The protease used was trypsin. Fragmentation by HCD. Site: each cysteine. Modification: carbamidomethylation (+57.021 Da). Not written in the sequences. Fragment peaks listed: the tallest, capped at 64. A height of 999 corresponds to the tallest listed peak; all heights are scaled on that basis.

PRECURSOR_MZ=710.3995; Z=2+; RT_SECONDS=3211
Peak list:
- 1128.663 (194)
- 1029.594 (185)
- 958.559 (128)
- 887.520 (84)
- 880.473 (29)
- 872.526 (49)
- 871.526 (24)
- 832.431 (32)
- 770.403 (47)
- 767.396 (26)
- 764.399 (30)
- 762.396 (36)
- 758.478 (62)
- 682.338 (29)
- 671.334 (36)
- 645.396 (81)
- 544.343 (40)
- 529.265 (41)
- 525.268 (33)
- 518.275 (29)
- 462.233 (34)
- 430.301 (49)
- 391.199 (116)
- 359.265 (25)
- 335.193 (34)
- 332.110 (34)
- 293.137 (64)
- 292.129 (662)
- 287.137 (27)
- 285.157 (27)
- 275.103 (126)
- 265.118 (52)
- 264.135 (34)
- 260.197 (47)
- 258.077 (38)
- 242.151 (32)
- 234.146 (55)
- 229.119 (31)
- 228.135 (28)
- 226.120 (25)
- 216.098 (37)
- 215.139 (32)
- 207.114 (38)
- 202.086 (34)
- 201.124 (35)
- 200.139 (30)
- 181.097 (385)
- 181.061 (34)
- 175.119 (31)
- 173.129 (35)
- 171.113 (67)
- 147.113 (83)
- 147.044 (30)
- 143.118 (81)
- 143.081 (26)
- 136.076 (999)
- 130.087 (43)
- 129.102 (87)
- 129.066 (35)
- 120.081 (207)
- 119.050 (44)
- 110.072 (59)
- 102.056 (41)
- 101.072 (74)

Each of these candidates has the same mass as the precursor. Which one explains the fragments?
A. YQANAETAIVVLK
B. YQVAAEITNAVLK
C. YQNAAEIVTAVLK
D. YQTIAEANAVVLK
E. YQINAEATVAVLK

Answer: B
Matched b and y ion counts: 5 for A, 14 for B, 6 for C, 5 for D and 6 for E.

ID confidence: 0.99
Interpreted peaks: 101.072 imm Q | 102.056 imm E | 129.102 y1-H2O | 130.087 y1-NH3 | 136.076 imm Y | 143.081 internal AA | 143.118 internal VA-CO | 147.113 y1 | 171.113 internal VA | 200.139 internal QV-CO | 215.139 internal IT | 216.098 internal TN | 228.135 internal QV | 242.151 internal VAA | 260.197 y2 | 264.135 a2 | 275.103 b2-NH3 | 285.157 internal NAV | 287.137 internal TNA | 292.129 b2 | 359.265 y3 | 391.199 b3 | 430.301 y4 | 462.233 b4 | 544.343 y5 | 645.396 y6 | 758.478 y7 | 887.520 y8 | 958.559 y9 | 1029.594 y10 | 1128.663 y11